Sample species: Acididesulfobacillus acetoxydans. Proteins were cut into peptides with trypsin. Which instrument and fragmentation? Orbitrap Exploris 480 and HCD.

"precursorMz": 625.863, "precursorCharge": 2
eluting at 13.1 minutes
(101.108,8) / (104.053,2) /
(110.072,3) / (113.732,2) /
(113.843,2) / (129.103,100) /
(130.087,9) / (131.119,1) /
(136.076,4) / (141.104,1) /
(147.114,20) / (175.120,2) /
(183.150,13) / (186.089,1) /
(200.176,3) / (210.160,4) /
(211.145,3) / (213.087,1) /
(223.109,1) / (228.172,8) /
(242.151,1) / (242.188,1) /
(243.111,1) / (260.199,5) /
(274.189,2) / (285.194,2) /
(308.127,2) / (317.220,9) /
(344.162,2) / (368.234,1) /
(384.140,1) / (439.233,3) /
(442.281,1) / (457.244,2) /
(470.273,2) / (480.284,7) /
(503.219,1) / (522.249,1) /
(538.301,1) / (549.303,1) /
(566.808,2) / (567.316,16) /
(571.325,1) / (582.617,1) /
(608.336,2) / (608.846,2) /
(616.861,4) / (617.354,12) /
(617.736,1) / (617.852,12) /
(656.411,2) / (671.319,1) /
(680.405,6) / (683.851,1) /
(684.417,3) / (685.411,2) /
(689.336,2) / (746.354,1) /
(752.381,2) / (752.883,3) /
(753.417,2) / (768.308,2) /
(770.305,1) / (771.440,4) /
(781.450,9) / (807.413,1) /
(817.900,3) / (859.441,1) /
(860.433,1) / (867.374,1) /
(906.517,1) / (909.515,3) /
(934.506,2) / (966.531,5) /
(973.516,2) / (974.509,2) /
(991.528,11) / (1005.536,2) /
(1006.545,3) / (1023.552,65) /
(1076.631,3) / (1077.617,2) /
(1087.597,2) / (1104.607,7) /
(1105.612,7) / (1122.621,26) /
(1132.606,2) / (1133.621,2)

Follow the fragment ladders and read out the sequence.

In neutral form, the 2+ precursor at m/z 625.863 has a mass of 1249.711 Da.

y-ion ladder, read starting at the C-terminus, from H2O plus a proton (19.018):
y1 147.114: +128.096 = K
y2 260.199: +113.085 = L/I
y3 317.220: +57.021 = G
y4 480.284: +163.064 = Y
y5 567.316: +87.032 = S
y6 680.405: +113.089 = L/I
y7 781.450: +101.045 = T
y8 909.515: +128.065 = Q
y9 966.531: +57.016 = G
y10 1023.552: +57.021 = G
y11 1122.621: +99.069 = V
From the end of the y ladder to the whole peptide (MH+): 128.10 = K

From the N-terminus, the b series, with one proton (1.007) as its origin:
b2 228.172: +227.165 = a gap (could be K + V, in either order)
b3 285.194: +57.022 = G
b5 470.273: +185.079 = a gap (could be A + N, or G + Q, in either order)
b6 571.325: +101.052 = T
b8 771.440: +200.115 = a gap (could be L/I + S, or T + V, in either order)
b9 934.506: +163.066 = Y
b10 991.528: +57.022 = G
b11 1104.607: +113.079 = L/I
Beyond the last b ion, up to the whole peptide (MH+, less water): 128.10 = K

Answer: the peptide is KVGGQTISYGLK, with calculated mass 1249.703 Da. These steps cannot tell L from I.

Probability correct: 99%
Fragment annotation:
mz,ion
147.114,y1
260.199,y2
317.220,y3
480.284,y4
567.316,y5
680.405,y6
781.450,y7
909.515,y8
966.531,y9
1023.552,y10
1122.621,y11
228.172,b2
285.194,b3
470.273,b5
571.325,b6
771.440,b8
934.506,b9
991.528,b10
1104.607,b11
129.103,y1-H2O
130.087,y1-NH3
242.188,y2-H2O
549.303,y5-H2O
1005.536,y10-H2O
210.160,b2-H2O
211.145,b2-NH3
973.516,b10-H2O
101.108,a1
200.176,a2
442.281,a5
616.861,precursor-H2O 2+
617.354,precursor-NH3 2+
186.089,int. GQ
243.111,int. GGQ
308.127,int. SYG
136.076,Y immonium
617.852,precursor-NH3 2+ isotope
1105.612,b11 isotope